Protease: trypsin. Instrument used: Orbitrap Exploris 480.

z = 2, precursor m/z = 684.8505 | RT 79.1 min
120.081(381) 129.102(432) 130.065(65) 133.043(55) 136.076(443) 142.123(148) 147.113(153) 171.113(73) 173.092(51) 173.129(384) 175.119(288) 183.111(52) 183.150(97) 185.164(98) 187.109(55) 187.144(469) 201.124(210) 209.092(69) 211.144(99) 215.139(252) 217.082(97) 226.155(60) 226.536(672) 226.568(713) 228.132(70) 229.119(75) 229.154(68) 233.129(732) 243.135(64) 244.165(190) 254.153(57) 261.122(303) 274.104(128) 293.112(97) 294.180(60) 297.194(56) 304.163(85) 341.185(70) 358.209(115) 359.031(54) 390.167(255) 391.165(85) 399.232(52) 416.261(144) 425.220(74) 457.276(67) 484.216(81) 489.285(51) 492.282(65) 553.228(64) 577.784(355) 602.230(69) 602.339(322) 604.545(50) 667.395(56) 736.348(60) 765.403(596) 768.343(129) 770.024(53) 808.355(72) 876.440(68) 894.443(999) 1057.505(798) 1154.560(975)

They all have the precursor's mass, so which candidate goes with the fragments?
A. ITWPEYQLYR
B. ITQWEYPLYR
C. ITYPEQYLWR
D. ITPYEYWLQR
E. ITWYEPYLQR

D. Matched b and y ions per candidate: 4 for A, 4 for B, 6 for C, 9 for D and 5 for E.

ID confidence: 0.99
Peak identities: 894.443: y6 | 1154.560: y8 | 1057.505: y7 | 233.129: int PY-CO | 765.403: y5 | 187.144: a2 | 136.076: Y immonium | 577.784: y8 2+ | 602.339: y4 | 261.122: int PY | 175.119: y1 | 390.167: int PYE | 215.139: b2 | 416.261: y3 | 293.112: int YE | 876.440: y6-H2O | 553.228: int PYEY | 294.180: b3-H2O | 399.232: y3-NH3